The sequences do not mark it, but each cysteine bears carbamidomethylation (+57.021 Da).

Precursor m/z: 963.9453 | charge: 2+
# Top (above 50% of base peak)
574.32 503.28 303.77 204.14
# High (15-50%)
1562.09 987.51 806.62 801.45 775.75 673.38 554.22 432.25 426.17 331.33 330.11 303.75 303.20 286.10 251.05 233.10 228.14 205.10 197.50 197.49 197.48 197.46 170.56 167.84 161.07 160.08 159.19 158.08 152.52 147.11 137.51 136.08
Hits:
#1 MTDSFTEQADQVAAEVGK (0.99)
Mods: none | Molecular formula: C80H127N21O32S | Protein match: Dihydropteridine reductase (QDPR, A0A9L0RPX9) | Organism: Equus caballus | Precursor neutral mass: 1925.876 Da | Order taken from the database: M1-T2, D3-Q8, A9-D10
Explained peaks:
mz,ion
147.11,y1+
204.14,y2+
303.20,y3+
432.25,y4+
503.28,y5+
574.32,y6+
673.38,y7+
801.45,y8+
987.51,y10+
233.10,b2+
330.11,b3-H2O+
205.10,a2+
228.14,QV internal

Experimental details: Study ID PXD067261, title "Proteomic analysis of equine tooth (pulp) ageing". Organism(s): Equus caballus. Digestion of the proteins employed trypsin. Mass spectrometer: Q Exactive HF.